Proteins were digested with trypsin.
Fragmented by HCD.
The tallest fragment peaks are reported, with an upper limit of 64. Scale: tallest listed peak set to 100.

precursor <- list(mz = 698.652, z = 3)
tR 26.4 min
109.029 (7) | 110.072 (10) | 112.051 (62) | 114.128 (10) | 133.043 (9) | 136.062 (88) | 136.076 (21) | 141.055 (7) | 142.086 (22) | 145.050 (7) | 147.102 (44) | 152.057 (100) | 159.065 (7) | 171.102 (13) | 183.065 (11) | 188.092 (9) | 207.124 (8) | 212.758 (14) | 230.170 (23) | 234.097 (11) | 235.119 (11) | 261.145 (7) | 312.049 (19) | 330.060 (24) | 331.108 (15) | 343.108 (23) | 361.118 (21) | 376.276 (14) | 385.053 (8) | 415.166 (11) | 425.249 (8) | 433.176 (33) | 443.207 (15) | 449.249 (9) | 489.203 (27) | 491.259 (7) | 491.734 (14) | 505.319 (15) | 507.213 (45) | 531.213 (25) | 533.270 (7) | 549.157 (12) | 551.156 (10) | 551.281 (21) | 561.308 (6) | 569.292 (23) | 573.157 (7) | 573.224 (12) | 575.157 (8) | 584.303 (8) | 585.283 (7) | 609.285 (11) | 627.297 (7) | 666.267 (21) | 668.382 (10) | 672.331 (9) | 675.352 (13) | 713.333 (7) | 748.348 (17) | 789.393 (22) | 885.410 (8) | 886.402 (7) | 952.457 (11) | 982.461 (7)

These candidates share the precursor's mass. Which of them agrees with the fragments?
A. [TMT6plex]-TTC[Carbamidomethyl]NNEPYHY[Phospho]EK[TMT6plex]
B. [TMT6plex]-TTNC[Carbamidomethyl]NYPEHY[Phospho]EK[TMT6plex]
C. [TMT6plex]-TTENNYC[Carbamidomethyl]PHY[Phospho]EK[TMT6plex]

Answer: C, [TMT6plex]-TTENNYC[Carbamidomethyl]PHY[Phospho]EK[TMT6plex].

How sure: 99%
Fragment annotation: 376.28 y1, 505.32 y2, 748.35 y3, 885.41 y4, 443.21 y4++, 982.46 y5, 491.73 y5++, 561.31 b3, 675.35 b4, 789.39 b5, 952.46 b6, 110.07 immonium H, 133.04 immonium C(cam), 136.08 immonium Y, 230.17 tag ion